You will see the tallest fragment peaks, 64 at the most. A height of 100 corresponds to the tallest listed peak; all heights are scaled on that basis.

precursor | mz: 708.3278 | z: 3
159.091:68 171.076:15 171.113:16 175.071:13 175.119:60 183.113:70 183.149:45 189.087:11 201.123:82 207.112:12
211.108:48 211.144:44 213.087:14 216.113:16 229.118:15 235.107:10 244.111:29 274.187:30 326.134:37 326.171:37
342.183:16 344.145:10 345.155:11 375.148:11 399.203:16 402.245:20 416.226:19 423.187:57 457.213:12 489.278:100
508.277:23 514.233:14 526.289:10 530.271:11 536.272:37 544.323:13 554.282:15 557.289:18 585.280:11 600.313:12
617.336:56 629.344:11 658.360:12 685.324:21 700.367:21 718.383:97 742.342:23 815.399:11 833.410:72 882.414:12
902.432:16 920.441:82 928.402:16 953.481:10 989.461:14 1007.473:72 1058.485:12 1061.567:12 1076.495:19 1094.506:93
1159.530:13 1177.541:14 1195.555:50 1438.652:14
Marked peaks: 175.119 = y1 +R | 274.187 = y2 +V | 402.245 = y3 +Q | 489.278 = y4 +S | 617.336 = y5 +Q | 718.383 = y6 +T | 833.410 = y7 +D | 920.441 = y8 +S | 1007.473 = y9 +S | 1094.506 = y10 +S | 1195.555 = y11 +T | 1438.652 = y13 +GW | 229.118 = b2 +EV | 344.145 = b3 +D | 554.282 = b5 +PL | 685.324 = b6 +M | 742.342 = b7 +G | 600.313 = y5-17 | 700.367 = y6-18 | 815.399 = y7-18 | 902.432 = y8-18 | 989.461 = y9-18 | 1076.495 = y10-18 | 1177.541 = y11-18 | 211.108 = b2-18 | 326.134 = b3-18 | 423.187 = b4-18 | 536.272 = b5-18 | 201.123 = a2 | 526.289 = a5 | 171.076 = internal TS-18 | 175.071 = internal SS | 183.149 = internal PL-28 | 189.087 = internal TS | 211.144 = internal PL | 213.087 = internal DP | 326.171 = internal DPL | 342.183 = internal PLM | 345.155 = internal GWT | 375.148 = internal MGW | 399.203 = internal PLMG | 457.213 = internal DPLM | 585.280 = internal PLMGW | 159.091 = Imm-W
Peptide call: EVDPLMGWTSSSDTQSQVR, probability 0.99
Share of listed intensity explained: 81%; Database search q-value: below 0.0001; From protein: NADH-ubiquinone oxidoreductase family protein (SPO0482, Q5LW61); Order not shown by the fragments: E1-V2, P4-L5

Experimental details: The study's record names Alteromonas macleodii and Ruegeria pomeroyi DSS-3. Experimental condition: strain: DSS-3; material: cells; medium: glucose + acetate. For digestion, trypsin was used. Spectrometer: Orbitrap Fusion.